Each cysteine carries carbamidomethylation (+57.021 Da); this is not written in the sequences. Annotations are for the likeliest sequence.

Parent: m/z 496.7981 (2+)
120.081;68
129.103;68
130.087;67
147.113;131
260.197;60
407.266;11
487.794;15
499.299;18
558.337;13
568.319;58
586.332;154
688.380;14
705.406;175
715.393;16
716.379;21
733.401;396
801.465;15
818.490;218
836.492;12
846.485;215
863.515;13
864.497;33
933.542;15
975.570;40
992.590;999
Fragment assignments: 147.113: y1; 260.197: y2; 407.266: y3; 836.492: y8; 499.299: b5; 586.332: b6; 733.401: b7; 846.485: b8; 129.103: y1-H2O; 130.087: y1-NH3; 568.319: b6-H2O; 715.393: b7-H2O; 716.379: b7-NH3; 558.337: a6; 705.406: a7; 818.490: a8; 487.794: precursor-H2O++; 992.590: precursor; 120.081: Imm-F
Proposed sequence: RLATGSFLK, 99%
Formula: C45H77N13O12
Calculated monoisotopic mass: 991.5815 Da
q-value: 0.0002
Order not fixed by the main ion series: L2-G5

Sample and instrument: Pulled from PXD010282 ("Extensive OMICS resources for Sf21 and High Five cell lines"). Species listed for the study: Spodoptera frugiperda and Trichoplusia ni. Digestion: trypsin. The peak lists were processed by MaxQuant, which moves fragments of known charge to their 1+ m/z.